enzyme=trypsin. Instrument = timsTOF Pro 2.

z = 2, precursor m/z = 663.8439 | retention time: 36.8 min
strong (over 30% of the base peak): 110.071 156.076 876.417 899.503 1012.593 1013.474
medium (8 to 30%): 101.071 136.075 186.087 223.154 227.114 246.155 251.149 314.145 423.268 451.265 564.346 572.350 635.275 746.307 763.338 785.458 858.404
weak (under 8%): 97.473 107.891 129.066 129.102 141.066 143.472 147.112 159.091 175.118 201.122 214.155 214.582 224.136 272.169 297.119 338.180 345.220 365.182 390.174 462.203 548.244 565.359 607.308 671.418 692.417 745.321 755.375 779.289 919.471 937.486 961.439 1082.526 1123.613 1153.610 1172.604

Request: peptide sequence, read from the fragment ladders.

The precursor, m/z 663.8439 with charge state 2+, has neutral mass 1325.673 Da.

y series, read from the C-terminus, starting from water plus a proton (19.018):
y1 156.076: +137.058 = H
y2 227.114: +71.038 = A
y3 390.174: +163.060 = Y
y5 548.244: +158.070 = perhaps A + S, or G + T (order unknown)
y6 635.275: +87.031 = S
y7 763.338: +128.063 = Q
y8 876.417: +113.079 = L/I
y9 1013.474: +137.057 = H
What is left from the last y ion to MH+: 313.21 = a gap of unknown composition

b series (read from the N-terminus; start 1.007, a proton):
b2 201.122: +200.115 = perhaps L/I + S, or T + V (order unknown)
b4 451.265: +250.143 = perhaps H + L/I (order unknown)
b5 564.346: +113.081 = L/I

From b 201.122, y 1013.474 and the neutral mass: 113.09 = L/I

Putting the steps together: (200.115 Da)LHLQS(158.070 Da)YAH. This is not a full sequence. Each L may be isoleucine.

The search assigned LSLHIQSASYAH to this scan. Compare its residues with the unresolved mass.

200.115 = LS (calculated 200.116)
158.070 = AS (calculated 158.069)
Its calculated mass is 1325.673 Da, and the precursor gives 1325.673.

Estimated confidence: firm
Peak annotations:
101.071: imm(Q)
110.071: imm(H)
136.075: imm(Y)
156.076: y1
201.122: b2
223.154: int LH-CO
227.114: y2
251.149: int LH
338.180: int SLH
390.174: y3
423.268: a4
451.265: b4
548.244: y5
564.346: b5
607.308: y11^2
635.275: y6
745.321: y7-H2O
746.307: y7-NH3
763.338: y7
858.404: y8-H2O
876.417: y8
1013.474: y9
1153.610: b11-H2O